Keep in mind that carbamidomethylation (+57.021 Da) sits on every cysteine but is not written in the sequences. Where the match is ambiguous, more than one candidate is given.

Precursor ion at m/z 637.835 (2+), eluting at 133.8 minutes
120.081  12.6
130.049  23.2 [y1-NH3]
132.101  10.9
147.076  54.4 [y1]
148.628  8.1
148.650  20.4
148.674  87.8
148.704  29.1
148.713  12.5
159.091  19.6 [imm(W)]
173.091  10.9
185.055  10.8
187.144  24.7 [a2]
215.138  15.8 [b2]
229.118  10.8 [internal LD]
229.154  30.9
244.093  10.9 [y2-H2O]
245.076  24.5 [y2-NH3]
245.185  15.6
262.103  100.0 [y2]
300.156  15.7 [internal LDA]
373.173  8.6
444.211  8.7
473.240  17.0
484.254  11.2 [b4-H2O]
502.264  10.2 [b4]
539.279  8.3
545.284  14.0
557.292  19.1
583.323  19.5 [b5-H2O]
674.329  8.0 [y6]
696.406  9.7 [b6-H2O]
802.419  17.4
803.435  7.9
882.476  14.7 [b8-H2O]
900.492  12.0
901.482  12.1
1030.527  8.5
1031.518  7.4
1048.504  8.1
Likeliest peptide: TLWTVLDAIDQ (99%)
Monoisotopic mass: 1273.6554 Da
Share of listed intensity explained: 48%
Bond coverage: 5 of 10
Measured neutral mass: 1273.655 Da
Specificity: one end was not made by the enzyme
Order not shown by the fragments: T1-L2, W3-T4, L6-I9

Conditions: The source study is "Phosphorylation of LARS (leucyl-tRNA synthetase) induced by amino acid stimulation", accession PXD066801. The sample under study is from Homo sapiens. Recorded for this sample: strain: HEK293T; material: cells; genotype: overexpression of FLAG-tagged LARS; extract: anti-FLAG affinity purification, in-gel digest of LARS band. The proteins underwent trypsin digestion. The instrument was Orbitrap Eclipse.